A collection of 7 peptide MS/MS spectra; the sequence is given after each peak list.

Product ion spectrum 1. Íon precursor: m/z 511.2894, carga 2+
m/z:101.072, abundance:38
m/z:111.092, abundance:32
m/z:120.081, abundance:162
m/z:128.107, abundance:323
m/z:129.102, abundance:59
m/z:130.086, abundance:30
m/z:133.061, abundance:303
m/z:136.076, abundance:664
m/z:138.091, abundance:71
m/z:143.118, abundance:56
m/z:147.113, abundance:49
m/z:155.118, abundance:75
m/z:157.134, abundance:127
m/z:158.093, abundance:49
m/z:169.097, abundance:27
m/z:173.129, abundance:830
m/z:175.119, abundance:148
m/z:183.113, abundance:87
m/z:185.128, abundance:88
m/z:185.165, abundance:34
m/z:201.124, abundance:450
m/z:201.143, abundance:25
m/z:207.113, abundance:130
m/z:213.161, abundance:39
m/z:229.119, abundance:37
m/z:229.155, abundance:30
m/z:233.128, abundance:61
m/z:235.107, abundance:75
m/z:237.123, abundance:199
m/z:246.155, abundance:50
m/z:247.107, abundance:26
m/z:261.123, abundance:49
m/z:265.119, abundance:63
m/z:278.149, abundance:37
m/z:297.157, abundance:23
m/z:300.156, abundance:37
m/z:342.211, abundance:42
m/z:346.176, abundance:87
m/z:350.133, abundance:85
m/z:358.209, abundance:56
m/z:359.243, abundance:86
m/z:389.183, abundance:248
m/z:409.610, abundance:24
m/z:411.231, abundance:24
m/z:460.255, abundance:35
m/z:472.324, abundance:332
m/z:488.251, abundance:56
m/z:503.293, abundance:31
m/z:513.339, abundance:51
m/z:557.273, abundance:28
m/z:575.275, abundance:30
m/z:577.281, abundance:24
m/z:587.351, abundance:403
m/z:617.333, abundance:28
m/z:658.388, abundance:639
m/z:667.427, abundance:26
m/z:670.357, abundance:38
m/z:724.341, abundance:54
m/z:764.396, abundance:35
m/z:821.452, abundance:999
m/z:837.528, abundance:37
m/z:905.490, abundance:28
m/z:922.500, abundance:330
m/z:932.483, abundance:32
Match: VTYADLLAR
Confidence: 99%
Theoretical neutral mass: 1020.5604 Da; Taxon: Burkholderia thailandensis
Explained peaks:
m/z 821.452: y7
m/z 173.129: a2
m/z 136.076: Y immonium
m/z 658.388: y6
m/z 201.124: b2
m/z 587.351: y5
m/z 472.324: y4
m/z 922.500: y8
m/z 237.123: int(TY-CO)
m/z 175.119: y1
m/z 207.113: int(YA-CO)
m/z 157.134: int(LA-CO)
m/z 185.128: int(LA)
m/z 183.113: b2-H2O
m/z 346.176: b3-H2O
m/z 359.243: y3
m/z 350.133: int(YAD)
m/z 235.107: int(YA)
m/z 265.119: int(TY)
m/z 246.155: y2
m/z 158.093: y1-NH3
m/z 342.211: y3-NH3
m/z 300.156: int(ADL)
m/z 229.119: int(DL)
m/z 247.107: int(TY-H2O)
m/z 411.231: y7 2+

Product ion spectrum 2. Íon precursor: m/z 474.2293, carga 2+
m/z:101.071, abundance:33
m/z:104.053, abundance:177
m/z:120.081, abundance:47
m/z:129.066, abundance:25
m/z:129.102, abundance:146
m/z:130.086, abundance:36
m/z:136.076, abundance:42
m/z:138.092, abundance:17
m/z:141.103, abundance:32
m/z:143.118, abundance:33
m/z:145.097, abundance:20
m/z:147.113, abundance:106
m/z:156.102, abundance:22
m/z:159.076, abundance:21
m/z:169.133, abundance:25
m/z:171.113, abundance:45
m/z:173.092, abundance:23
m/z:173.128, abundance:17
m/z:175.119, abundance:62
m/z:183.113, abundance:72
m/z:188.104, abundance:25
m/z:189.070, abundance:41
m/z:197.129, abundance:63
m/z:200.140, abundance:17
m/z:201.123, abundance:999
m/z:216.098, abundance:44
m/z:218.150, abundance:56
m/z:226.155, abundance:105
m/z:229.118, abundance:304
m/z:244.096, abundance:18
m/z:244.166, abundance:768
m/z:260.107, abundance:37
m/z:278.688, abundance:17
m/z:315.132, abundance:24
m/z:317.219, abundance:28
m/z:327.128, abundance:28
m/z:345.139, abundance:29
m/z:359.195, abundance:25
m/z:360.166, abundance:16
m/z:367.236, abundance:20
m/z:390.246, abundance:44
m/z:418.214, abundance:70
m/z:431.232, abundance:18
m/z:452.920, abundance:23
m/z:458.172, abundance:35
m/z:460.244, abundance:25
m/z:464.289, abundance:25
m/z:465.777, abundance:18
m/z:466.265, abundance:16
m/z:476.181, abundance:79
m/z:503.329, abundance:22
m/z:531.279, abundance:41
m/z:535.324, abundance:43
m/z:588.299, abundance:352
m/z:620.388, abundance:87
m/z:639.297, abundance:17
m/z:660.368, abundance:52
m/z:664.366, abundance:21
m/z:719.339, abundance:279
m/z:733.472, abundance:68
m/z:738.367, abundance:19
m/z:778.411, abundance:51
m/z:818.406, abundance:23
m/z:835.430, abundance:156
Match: DLMGATDPK
Confidence: 99%
Theoretical neutral mass: 946.4430 Da; Taxon: Burkholderia thailandensis
Explained peaks:
m/z 201.123: a2
m/z 244.166: y2
m/z 588.299: y6
m/z 229.118: b2
m/z 719.339: y7
m/z 104.053: M immonium
m/z 129.102: y1-H2O
m/z 147.113: y1
m/z 226.155: y2-H2O
m/z 189.070: int(MG)
m/z 531.279: y5
m/z 260.107: int(MGA)
m/z 130.086: y1-NH3
m/z 101.071: int(GA-CO)
m/z 345.139: int(GATD)
m/z 359.195: y3
m/z 460.244: y4
m/z 129.066: int(GA)
m/z 173.092: int(AT)
m/z 145.097: int(AT-CO)

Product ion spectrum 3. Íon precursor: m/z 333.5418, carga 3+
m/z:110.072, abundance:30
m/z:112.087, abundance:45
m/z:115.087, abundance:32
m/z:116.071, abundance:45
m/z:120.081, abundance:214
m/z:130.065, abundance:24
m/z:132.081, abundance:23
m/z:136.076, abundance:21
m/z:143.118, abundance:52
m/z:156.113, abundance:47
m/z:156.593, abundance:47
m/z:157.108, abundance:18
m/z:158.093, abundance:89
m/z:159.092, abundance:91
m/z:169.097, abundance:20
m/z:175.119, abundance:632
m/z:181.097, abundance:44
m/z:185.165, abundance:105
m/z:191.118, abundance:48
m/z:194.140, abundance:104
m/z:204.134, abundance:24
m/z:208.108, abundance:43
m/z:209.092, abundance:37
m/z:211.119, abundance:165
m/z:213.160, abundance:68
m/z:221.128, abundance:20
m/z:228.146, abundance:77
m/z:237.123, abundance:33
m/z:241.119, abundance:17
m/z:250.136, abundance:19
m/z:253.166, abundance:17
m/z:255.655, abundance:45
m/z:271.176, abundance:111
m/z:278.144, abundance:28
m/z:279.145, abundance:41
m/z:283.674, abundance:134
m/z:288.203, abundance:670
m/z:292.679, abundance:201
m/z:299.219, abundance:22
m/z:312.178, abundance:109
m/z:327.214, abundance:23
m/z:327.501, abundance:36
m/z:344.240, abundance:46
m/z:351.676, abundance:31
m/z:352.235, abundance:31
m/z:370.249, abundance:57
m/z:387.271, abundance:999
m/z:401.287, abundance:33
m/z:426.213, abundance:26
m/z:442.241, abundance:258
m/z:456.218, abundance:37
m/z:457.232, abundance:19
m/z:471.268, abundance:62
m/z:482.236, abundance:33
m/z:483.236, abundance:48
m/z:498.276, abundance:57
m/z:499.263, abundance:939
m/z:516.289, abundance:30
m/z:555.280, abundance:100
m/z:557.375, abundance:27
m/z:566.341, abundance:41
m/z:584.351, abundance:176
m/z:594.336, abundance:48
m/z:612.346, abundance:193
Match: ARVDGIVLR
Confidence: 99%
Theoretical neutral mass: 997.6033 Da; Taxon: Burkholderia thailandensis
Explained peaks:
m/z 387.271: y3
m/z 499.263: b5
m/z 288.203: y2
m/z 175.119: y1
m/z 442.241: b4
m/z 612.346: b6
m/z 584.351: a6
m/z 211.119: b2-NH3
m/z 271.176: y2-NH3
m/z 185.165: int(IV-CO)
m/z 194.140: y3 2+
m/z 158.093: y1-NH3
m/z 228.146: b2
m/z 213.160: int(IV)
m/z 471.268: a5
m/z 370.249: y3-NH3
m/z 594.336: b6-H2O
m/z 112.087: R-NH3 immonium
m/z 482.236: b5-NH3
m/z 557.375: y5
m/z 327.214: b3
m/z 299.219: a3
m/z 250.136: b5 2+
m/z 157.108: y1-H2O

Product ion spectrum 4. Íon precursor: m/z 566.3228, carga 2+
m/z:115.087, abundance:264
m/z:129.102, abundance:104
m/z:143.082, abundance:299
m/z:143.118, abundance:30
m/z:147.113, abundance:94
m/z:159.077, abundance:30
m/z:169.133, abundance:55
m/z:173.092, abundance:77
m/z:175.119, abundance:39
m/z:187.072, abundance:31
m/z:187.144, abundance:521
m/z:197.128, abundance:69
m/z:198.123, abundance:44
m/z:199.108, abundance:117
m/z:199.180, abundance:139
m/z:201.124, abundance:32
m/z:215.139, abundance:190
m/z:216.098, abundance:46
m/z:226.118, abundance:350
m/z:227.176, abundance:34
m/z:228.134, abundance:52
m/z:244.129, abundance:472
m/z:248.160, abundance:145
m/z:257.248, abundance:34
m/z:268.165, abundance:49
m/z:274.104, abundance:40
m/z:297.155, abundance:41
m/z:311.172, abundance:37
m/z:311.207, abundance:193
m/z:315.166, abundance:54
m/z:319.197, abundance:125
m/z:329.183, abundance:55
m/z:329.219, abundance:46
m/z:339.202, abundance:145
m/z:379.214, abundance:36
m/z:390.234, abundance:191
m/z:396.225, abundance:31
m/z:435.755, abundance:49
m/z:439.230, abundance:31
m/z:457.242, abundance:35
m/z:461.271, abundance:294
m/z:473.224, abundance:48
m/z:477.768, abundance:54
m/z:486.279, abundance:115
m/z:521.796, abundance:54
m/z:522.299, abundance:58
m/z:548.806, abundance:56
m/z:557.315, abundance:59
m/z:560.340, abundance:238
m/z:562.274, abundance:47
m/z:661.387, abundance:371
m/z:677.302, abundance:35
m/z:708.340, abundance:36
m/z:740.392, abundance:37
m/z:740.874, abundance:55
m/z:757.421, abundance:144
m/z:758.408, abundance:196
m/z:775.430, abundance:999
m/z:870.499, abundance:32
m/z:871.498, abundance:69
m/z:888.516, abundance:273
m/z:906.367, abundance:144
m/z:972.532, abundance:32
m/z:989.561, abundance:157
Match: AATLNTVAAATK
Confidence: 99%
Theoretical neutral mass: 1130.6295 Da; Taxon: Burkholderia thailandensis
Explained peaks:
m/z 775.430: y8
m/z 187.144: int(TL-CO)
m/z 244.129: b3
m/z 661.387: y7
m/z 226.118: b3-H2O
m/z 143.082: b2
m/z 461.271: y5
m/z 888.516: y9
m/z 115.087: a2
m/z 560.340: y6
m/z 758.408: y8-NH3
m/z 390.234: y4
m/z 215.139: int(TL)
m/z 989.561: y10
m/z 339.202: b4-H2O
m/z 248.160: y2
m/z 757.421: y8-H2O
m/z 319.197: y3
m/z 486.279: y10-H2O 2+
m/z 129.102: y1-H2O
m/z 147.113: y1
m/z 173.092: int(AT)
m/z 197.128: int(TL-H2O)
m/z 557.315: precursor-H2O 2+
m/z 522.299: y11-H2O 2+ iso1
m/z 329.183: int(TLN)
m/z 315.166: int(NTV)
m/z 521.796: y11-H2O 2+
m/z 228.134: int(LN)
m/z 435.755: y9-H2O 2+
m/z 216.098: int(NT)
m/z 297.155: int(NTV-H2O)
m/z 311.172: int(TLN-H2O)
m/z 379.214: y8-H2O 2+
m/z 201.124: int(TV)
m/z 870.499: y9-H2O
m/z 972.532: y10-NH3

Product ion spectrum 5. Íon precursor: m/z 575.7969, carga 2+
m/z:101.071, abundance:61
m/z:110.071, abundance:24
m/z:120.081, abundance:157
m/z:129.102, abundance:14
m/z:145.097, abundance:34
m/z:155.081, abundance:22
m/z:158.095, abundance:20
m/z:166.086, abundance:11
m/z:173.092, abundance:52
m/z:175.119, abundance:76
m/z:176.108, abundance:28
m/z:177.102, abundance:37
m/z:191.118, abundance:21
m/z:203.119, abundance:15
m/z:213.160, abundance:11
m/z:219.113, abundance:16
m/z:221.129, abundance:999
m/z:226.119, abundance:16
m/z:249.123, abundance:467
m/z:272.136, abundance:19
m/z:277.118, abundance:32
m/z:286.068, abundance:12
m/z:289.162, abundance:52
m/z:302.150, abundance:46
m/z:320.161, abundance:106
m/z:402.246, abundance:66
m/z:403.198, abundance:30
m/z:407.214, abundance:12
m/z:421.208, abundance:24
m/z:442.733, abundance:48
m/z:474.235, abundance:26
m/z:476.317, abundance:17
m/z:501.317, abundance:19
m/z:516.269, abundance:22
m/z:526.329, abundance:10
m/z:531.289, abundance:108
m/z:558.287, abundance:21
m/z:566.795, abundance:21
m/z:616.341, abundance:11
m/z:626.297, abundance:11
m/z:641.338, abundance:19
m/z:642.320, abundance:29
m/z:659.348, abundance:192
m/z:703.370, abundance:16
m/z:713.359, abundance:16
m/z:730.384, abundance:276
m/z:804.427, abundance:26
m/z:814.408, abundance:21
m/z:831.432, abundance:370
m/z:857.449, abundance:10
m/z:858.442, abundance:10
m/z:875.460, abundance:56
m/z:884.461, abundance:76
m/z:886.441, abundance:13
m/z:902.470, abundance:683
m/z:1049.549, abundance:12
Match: TFATAQELNR
Confidence: 99%
Theoretical neutral mass: 1149.5778 Da; Taxon: Burkholderia thailandensis
Explained peaks:
m/z 221.129: a2
m/z 902.470: y8
m/z 249.123: b2
m/z 831.432: y7
m/z 730.384: y6
m/z 659.348: y5
m/z 120.081: F immonium
m/z 531.289: y4
m/z 320.161: b3
m/z 884.461: y8-H2O
m/z 175.119: y1
m/z 402.246: y3
m/z 101.071: Q immonium
m/z 173.092: int(AT)
m/z 289.162: y2
m/z 442.733: y8-H2O 2+
m/z 302.150: b3-H2O
m/z 145.097: int(AT-CO)
m/z 403.198: b4-H2O
m/z 642.320: y5-NH3
m/z 474.235: b5-H2O
m/z 421.208: b4
m/z 155.081: int(AT-H2O)
m/z 516.269: y9-H2O 2+
m/z 814.408: y7-NH3
m/z 566.795: precursor-H2O 2+
m/z 191.118: int(FA-CO)
m/z 158.095: y1-NH3
m/z 272.136: y2-NH3
m/z 641.338: y5-H2O
m/z 713.359: y6-NH3
m/z 219.113: int(FA)
m/z 407.214: y7-H2O 2+

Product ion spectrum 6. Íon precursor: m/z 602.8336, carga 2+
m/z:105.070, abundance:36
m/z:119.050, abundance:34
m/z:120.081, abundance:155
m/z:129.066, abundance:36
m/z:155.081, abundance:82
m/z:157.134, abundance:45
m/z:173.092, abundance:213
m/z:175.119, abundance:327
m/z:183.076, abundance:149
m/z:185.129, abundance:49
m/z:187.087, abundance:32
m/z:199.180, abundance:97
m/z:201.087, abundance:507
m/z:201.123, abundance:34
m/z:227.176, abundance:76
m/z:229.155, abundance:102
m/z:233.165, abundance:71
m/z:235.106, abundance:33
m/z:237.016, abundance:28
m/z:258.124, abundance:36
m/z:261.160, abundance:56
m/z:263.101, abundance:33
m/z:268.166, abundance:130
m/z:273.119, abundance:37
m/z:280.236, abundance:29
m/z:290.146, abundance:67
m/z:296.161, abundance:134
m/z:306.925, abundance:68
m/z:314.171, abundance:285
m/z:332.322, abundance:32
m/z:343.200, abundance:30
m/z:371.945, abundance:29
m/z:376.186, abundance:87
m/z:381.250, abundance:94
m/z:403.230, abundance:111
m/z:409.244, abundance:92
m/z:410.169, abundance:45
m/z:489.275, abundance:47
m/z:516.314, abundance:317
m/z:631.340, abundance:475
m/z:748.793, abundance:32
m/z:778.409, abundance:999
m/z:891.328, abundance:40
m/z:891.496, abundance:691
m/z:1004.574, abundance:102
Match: EAILFDLLDR
Confidence: 99%
Theoretical neutral mass: 1203.6499 Da; Taxon: Burkholderia thailandensis
Explained peaks:
m/z 778.409: y6
m/z 891.496: y7
m/z 201.087: b2
m/z 631.340: y5
m/z 175.119: y1
m/z 516.314: y4
m/z 314.171: b3
m/z 173.092: a2
m/z 120.081: F immonium
m/z 183.076: b2-H2O
m/z 296.161: b3-H2O
m/z 403.230: y3
m/z 1004.574: y8
m/z 199.180: int(IL-CO)
m/z 409.244: b4-H2O
m/z 376.186: int(LFD)
m/z 227.176: int(IL)
m/z 233.165: int(LF-CO)
m/z 290.146: y2
m/z 261.160: int(LF)
m/z 185.129: int(AI)
m/z 157.134: int(AI-CO)
m/z 273.119: y2-NH3
m/z 263.101: int(FD)
m/z 235.106: int(FD-CO)

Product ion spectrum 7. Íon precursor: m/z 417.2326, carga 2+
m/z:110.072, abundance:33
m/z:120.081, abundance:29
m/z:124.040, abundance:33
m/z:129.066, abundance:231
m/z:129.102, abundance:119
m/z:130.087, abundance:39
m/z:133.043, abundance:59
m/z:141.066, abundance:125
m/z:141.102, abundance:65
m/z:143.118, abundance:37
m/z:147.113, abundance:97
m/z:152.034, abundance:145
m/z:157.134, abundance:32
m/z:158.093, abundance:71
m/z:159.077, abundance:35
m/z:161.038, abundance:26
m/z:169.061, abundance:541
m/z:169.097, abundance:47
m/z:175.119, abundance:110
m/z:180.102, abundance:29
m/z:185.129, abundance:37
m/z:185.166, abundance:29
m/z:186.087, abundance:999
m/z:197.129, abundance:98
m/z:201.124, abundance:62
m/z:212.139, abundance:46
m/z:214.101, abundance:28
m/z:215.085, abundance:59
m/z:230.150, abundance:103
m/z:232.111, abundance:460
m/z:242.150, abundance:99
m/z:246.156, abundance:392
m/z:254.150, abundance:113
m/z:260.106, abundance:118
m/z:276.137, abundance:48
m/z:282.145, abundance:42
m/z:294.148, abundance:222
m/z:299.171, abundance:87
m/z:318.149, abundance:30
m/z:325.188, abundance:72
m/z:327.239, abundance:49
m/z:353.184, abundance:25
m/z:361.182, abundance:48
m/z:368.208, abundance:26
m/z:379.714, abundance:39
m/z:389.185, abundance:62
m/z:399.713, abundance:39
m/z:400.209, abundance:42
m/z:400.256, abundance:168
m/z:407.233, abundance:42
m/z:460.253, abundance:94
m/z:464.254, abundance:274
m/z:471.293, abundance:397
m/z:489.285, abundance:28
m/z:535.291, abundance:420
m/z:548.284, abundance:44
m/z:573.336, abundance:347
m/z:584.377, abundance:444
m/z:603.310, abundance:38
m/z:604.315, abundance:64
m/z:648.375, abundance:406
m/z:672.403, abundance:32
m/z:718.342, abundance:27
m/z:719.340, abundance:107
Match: GQLAGLM[+15.9949]K
Confidence: 99%
Theoretical neutral mass: 832.4477 Da; Taxon: Burkholderia thailandensis
Explained peaks:
m/z 186.087: b2
m/z 169.061: b2-NH3
m/z 584.377: y6-CH4SO
m/z 535.291: y5
m/z 648.375: y6
m/z 471.293: y5-CH4SO
m/z 464.254: y4
m/z 294.148: y2
m/z 400.256: y4-CH4SO
m/z 129.102: y1-H2O
m/z 230.150: y2-CH4SO
m/z 242.150: int(LAG)
m/z 147.113: y1
m/z 299.171: b3
m/z 158.093: a2
m/z 389.185: int(AGLM[+15.9949])
m/z 276.137: y2-H2O
m/z 407.233: y3
m/z 282.145: b3-NH3
m/z 130.087: y1-NH3
m/z 318.149: int(GLM[+15.9949])
m/z 353.184: b4-NH3

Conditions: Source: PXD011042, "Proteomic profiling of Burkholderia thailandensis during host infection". Organisms in this study: Homo sapiens and Burkholderia thailandensis. Protease for the digest: trypsin. Mass spectrometer: Q Exactive.